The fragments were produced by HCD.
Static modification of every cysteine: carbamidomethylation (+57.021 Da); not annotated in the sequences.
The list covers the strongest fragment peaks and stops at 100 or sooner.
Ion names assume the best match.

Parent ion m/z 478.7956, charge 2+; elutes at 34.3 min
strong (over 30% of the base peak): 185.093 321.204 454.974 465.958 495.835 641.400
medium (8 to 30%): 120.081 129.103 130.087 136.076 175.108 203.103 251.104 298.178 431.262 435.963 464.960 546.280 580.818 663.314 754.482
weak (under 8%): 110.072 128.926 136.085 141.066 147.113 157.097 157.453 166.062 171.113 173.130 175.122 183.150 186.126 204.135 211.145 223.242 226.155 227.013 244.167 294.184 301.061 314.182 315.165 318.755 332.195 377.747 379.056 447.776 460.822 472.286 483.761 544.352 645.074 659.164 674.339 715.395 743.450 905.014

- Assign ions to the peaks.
  y1 +K (147.11); y2 +G (204.14); y3 +Q (332.20); y4 +V (431.26); y5 +I (544.35); y6 +P (641.40); y6²⁺ (321.20); y7 +L (754.48); y7²⁺ (377.75); b2 +TT (203.10); y1-H2O (129.10); y1-NH3 (130.09); y2-H2O (186.13); y3-H2O (314.18); y3-NH3 (315.17); b2-H2O (185.09); b3-H2O (298.18); a2 (175.11); LP-CO internal (183.15); LP internal (211.15)

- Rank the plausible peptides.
  TTLPIVQGK
Certainty: very high, 99%
Also possible: nothing close

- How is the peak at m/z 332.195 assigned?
  That's y3 at m/z 332.195, in other words the last 3 residues (QGK), charge 1+.